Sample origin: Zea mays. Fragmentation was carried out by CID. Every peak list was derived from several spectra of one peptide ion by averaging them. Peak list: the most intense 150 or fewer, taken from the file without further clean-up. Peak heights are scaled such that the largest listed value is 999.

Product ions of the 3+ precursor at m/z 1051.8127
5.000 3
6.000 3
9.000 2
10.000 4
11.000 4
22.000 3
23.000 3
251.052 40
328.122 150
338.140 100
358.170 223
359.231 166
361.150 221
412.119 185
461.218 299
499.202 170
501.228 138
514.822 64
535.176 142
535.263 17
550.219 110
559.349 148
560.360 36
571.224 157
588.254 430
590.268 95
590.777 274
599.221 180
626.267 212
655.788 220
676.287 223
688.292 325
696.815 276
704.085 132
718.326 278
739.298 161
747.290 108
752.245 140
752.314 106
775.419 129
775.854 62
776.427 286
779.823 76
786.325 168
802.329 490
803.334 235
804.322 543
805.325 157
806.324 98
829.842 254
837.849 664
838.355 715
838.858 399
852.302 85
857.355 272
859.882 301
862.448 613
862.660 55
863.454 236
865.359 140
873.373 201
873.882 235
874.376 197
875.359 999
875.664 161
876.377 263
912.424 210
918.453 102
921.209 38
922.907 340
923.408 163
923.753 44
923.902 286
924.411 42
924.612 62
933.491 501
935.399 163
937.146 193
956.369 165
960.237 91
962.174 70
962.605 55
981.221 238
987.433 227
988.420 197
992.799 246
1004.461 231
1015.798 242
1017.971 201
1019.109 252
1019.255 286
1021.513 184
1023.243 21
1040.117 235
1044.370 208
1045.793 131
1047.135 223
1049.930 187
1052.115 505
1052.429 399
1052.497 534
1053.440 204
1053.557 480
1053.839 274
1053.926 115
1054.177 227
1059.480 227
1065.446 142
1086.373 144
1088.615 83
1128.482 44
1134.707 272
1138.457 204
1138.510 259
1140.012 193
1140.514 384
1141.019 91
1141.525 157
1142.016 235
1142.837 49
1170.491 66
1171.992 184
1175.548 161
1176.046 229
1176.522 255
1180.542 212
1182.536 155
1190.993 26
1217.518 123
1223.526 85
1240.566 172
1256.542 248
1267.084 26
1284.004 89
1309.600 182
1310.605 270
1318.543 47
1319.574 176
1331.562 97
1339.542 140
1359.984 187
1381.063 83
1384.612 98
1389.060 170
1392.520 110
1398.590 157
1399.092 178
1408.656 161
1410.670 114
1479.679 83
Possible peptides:
  EASAGATSEAPSSATGNNAAVEC(+57.02)SASSETVLAR	very likely, 90%
Chemical formula: C124H205N39O55S
Calculated monoisotopic mass: 3152.4164 Da
Backbone bonds with an ion: 16 of 32
Assigned peaks: 359.23 [y3], 559.35 [y5], 775.42 [y7], 862.45 [y8], 933.49 [y9], 1180.54 [y11], 590.78 [y11^2], 1309.60 [y12], 1408.66 [y13], 1479.68 [y14], 775.85 [y15^2], 1004.46 [y20^2], 1140.01 [y23^2], 1175.55 [y24^2], 588.25 [b7], 804.32 [b9], 875.36 [b10], 1217.52 [b14], 1318.54 [b15], 786.33 [b9-H2O], 857.36 [b10-H2O], 1128.48 [b13-H2O], 1045.79 [prec-H2O^3], 501.23 [PSSATG internal], 560.36 [y5 isotope], 805.33 [b9 isotope], 806.32 [b9 2nd isotope], 863.45 [y8 isotope], 876.38 [b10 isotope], 1140.51 [y23^2 isotope], 1141.02 [y23^2 2nd isotope], 1141.53 [y23^2 3rd isotope], 1176.05 [y24^2 isotope], 1310.61 [y12 isotope]